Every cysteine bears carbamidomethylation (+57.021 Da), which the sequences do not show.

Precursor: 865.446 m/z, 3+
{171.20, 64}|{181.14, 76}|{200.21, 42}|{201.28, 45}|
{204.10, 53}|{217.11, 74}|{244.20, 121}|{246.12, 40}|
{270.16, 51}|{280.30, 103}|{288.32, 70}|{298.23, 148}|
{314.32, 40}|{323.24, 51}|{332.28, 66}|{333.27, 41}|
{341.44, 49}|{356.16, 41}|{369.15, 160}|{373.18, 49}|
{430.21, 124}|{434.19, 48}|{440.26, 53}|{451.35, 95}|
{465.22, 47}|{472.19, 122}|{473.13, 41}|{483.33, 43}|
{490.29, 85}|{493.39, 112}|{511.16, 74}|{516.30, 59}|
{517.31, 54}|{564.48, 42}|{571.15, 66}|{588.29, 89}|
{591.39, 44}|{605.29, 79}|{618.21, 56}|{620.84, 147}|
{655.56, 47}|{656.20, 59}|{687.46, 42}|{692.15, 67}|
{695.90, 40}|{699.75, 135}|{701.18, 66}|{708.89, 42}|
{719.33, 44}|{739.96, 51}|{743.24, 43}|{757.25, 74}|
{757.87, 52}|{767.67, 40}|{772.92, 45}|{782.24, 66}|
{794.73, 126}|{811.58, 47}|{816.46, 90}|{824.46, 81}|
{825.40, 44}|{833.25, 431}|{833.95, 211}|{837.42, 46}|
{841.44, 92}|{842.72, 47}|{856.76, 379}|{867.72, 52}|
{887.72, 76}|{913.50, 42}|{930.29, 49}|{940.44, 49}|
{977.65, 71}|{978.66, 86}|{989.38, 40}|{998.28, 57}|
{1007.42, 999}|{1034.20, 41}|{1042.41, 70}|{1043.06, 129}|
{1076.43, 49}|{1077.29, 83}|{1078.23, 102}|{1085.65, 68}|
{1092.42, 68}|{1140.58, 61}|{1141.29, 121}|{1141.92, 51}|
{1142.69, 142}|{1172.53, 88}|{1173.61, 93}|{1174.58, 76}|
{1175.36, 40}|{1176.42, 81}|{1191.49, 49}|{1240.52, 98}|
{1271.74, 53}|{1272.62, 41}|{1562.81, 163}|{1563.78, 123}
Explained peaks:
430.21  y4
618.21  y6
719.33  y7
1085.65  y11
1172.53  y12
1271.74  y13
1562.81  y16
588.29  y18+++
1007.42  y21++
1142.69  y24++
511.16  b6
833.25  b10
493.39  b6-H2O
794.73  y25+++ or b18-H2O++
1272.62  y13 isotope
1563.78  y16 isotope
Assignment: AAAPTVAPGPAQPGHVSPTPATTSPGEK
Probability: 99%
Mods: none
Chemical formula: C113H180N32O38
Cleavages seen: 11 of 27
From protein: Numb-like protein (NUMBL, Q9Y6R0)
Location: 247-274
Species: Homo sapiens
Specificity: one end was not made by the enzyme
Stretches of unproven order: A1-P4, T5-V6, P8-P10, A11-Q12, P13-H15, P18-A21, T23-S24, P25-K28

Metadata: Species listed for the study: Homo sapiens and Human coronavirus OC43. Enzymatic digestion was performed using trypsin. Instrument: Orbitrap Fusion Lumos (fragmentation by HCD). Fragment tolerance: 0.5 m/z.